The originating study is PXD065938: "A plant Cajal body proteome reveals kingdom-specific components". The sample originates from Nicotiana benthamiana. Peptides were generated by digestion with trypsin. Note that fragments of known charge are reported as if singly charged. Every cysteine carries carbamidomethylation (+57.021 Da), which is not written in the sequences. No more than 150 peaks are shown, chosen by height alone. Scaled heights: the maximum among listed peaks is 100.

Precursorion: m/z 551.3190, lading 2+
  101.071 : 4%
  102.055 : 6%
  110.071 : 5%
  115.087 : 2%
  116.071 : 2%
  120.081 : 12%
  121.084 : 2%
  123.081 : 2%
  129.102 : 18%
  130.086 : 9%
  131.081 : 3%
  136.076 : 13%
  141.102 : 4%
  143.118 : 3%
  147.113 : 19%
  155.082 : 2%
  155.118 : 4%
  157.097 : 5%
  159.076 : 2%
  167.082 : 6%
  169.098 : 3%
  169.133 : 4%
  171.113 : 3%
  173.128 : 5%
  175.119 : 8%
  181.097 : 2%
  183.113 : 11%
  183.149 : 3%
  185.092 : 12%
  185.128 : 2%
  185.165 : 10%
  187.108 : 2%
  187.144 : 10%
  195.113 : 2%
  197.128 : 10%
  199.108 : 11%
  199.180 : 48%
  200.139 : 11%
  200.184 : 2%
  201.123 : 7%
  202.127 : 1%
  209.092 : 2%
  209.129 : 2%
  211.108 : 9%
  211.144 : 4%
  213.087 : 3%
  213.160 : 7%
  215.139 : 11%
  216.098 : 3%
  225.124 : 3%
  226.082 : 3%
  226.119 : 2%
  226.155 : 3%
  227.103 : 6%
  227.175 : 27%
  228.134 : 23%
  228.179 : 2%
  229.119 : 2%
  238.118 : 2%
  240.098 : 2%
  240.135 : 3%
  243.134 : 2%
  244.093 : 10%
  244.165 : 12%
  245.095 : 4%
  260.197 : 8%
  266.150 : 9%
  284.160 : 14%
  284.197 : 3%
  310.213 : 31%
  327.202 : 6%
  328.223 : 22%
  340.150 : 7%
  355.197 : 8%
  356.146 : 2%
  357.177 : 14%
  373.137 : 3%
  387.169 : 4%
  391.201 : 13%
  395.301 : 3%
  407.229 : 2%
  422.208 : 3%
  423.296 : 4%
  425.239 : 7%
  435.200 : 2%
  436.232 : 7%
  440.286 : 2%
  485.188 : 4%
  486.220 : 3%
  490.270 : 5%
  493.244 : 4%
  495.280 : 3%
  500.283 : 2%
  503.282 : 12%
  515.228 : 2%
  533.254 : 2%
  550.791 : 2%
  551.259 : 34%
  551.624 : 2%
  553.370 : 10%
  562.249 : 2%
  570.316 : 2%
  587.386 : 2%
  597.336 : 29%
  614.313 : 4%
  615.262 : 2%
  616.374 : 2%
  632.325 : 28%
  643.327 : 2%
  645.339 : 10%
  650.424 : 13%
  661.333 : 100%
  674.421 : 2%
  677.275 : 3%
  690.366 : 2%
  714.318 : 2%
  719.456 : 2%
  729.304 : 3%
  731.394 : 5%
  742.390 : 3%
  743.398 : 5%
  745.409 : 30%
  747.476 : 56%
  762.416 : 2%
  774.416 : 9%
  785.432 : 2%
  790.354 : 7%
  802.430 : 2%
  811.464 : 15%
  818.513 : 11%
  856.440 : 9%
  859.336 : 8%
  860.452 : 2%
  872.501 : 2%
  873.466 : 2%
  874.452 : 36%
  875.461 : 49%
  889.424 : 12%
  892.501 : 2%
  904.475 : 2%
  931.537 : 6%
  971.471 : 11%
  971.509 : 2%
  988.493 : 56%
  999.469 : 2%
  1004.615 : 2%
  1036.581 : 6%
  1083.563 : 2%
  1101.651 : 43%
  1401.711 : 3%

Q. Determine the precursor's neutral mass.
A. Mass (neutral) 1100.623 Da, computed as (m/z − 1.00728) × 2.

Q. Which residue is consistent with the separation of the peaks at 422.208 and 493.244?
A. Here the gap is 71.036, a match for alanine (A) with its residue mass of 71.037.

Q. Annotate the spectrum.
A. y1 +K = 147.113, y3 +M(ox)Q = 422.208, y4 +A = 493.244, y6 +PA = 661.333, y7 +I = 774.416, y8 +T = 875.461, b2 +II = 227.175, b3 +T = 328.223, y1-18 = 129.102, y1-17 = 130.086, y5-64 = 500.283, y6-64 = 597.336, y8-64 = 811.464, b3-18 = 310.213, b4-18 = 423.296, a2 = 199.180, int. PAA = 240.135, int. PAAM(ox) = 387.169, int. PAAM(ox)Q = 515.228, immonium Q = 101.071, a2 M+1 = 200.184, b2 M+1 = 228.179

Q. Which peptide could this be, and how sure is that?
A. IITIPAAM(ox)QK 99%

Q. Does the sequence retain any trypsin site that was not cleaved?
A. Zero.

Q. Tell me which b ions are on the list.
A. b2 and b3.